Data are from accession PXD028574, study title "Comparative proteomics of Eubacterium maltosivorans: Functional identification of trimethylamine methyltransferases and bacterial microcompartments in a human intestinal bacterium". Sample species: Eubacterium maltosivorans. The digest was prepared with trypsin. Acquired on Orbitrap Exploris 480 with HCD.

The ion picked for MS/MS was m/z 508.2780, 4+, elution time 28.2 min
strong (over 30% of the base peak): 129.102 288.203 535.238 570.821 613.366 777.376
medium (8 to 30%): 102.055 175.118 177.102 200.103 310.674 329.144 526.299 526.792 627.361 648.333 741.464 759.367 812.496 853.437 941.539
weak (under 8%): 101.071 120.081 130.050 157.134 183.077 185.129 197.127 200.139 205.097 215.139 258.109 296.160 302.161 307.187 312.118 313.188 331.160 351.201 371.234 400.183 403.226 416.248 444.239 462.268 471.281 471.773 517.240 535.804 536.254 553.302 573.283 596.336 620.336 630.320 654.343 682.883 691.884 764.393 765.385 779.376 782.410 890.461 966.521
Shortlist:
#1 GFKSDIEIAQEAKPLDIR	high, 99%
Formula: C90H148N24O29
Explained intensity: 73%
Bonds covered: 11 of 17
Taxon: Eubacterium maltosivorans
Order not fixed by the main ion series: G1-F2, K3-I6, A9-Q10, P14-L15
Assigned peaks: 175.118 (y1) | 288.203 (y2) | 403.226 (y3) | 613.366 (y5) | 307.187 (y5^2) | 741.464 (y6) | 371.234 (y6^2) | 812.496 (y7) | 941.539 (y8) | 570.821 (y10^2) | 627.361 (y11^2) | 691.884 (y12^2) | 205.097 (b2) | 648.333 (b6) | 777.376 (b7) | 890.461 (b8) | 596.336 (y5-NH3) | 462.268 (y8-H2O^2) | 526.299 (y9-H2O^2) | 526.792 (y9-NH3^2) | 682.883 (y12-H2O^2) | 517.240 (b5-H2O) | 630.320 (b6-H2O) | 759.367 (b7-H2O) | 177.102 (a2) | 620.336 (a6) | 157.134 (IA-CO internal) | 185.129 (IA internal) | 200.103 (AQ internal) | 200.139 (AK internal) | 258.109 (QE internal) | 313.188 (IAQ internal) | 329.144 (AQE internal) | 331.160 (KSD internal) | 400.183 (AQEA internal) | 101.071 (Q immonium) | 102.055 (E immonium) | 120.081 (F immonium)